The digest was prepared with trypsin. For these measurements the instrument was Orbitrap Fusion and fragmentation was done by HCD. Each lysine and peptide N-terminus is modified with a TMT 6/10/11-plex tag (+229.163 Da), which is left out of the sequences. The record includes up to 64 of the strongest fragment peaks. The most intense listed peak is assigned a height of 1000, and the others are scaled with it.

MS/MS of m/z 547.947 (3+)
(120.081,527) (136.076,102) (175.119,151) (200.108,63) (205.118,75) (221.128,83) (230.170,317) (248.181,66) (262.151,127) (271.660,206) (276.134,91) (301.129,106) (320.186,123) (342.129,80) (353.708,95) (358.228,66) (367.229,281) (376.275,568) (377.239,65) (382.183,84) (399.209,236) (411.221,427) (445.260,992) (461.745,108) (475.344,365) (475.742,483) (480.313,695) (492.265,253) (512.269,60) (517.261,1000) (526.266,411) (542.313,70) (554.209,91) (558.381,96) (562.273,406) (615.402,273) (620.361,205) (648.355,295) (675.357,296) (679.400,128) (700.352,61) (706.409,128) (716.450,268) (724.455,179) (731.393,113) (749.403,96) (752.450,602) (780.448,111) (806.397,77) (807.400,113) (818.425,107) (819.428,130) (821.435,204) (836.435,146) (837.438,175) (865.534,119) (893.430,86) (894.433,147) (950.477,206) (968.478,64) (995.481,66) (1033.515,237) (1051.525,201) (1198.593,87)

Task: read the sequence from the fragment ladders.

In neutral form, the 3+ precursor at m/z 547.947 has a mass of 1640.819 Da.

y ladder from the C-terminus, baseline water + proton = 19.018:
y1 175.119: +156.101 = R
y2 262.151: +87.032 = S
y3 399.209: +137.058 = H
y4 562.273: +163.064 = Y
y5 675.357: +113.084 = L/I
y6 806.397: +131.040 = M
y7 893.430: +87.033 = S
From the last y ion to the whole peptide (MH+): 748.40 = a gap of unknown composition

Reading from the N-terminal end, the b series starts at a proton (1.007):
b1 377.239: +376.232 = F with the terminal +229.16
b2 492.265: +115.026 = D
b ion 648.355: +156.090 = a gap consistent with R, or G + V
b ion 749.403: +101.048 = T
b ion 836.435: +87.032 = S

Result: FD{156.090}TSMLYHSR, incomplete where a mass is shown. Mass does not tell L from I, so L stands for either.

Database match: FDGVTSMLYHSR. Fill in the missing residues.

- GV: calculated 156.090, observed 156.090
The peptide's calculated mass is 1640.818 Da.

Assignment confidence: 99%
Marked peaks: imm(F) at 120.081; imm(Y) at 136.076; y1 at 175.119; y3(2+) at 200.108; intact tag at 230.170; y2 at 262.151; b1 at 377.239; y3-17 at 382.183; y3 at 399.209; b2 at 492.265; y4 at 562.273; a4 at 620.361; b4 at 648.355; y5 at 675.357; b5-18 at 731.393; b5 at 749.403; y6 at 806.397; b6-18 at 818.425; b6 at 836.435; y7 at 893.430